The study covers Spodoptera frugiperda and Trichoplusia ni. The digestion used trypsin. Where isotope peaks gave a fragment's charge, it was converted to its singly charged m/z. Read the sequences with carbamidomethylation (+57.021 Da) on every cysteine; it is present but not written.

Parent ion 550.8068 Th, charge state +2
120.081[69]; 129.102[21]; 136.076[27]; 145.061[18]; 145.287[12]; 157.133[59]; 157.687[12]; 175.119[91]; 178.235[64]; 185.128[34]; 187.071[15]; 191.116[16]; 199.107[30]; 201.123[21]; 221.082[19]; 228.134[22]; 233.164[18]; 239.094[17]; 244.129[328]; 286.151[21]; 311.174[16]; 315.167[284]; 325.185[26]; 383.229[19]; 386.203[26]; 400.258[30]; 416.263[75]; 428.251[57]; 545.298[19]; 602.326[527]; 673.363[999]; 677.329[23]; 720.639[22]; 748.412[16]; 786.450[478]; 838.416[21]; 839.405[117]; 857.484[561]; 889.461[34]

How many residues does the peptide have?
It contains 11 residues.

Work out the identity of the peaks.
175.12 = y1 +R | 416.26 = y3 +IQ | 602.33 = y5 +GE | 673.36 = y6 +A | 786.45 = y7 +I | 857.48 = y8 +A | 145.06 = b2 +SG | 244.13 = b3 +V | 315.17 = b4 +A | 428.25 = b5 +I | 286.15 = y2-17 | 400.26 = a5 | 157.13 = internal AI-28 | 185.13 = internal AI | 187.07 = internal GE | 228.13 = internal GVA

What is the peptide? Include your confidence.
SGVAIAGEIQR, probability 0.99

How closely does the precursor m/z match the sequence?
The error is +0.4 ppm, given a calculated m/z of 550.8066.

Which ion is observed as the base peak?
For m/z 673.363, the assignment is y6: the last 6 residues (AGEIQR), charge 1+.

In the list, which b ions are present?
b2, b3, b4 and b5.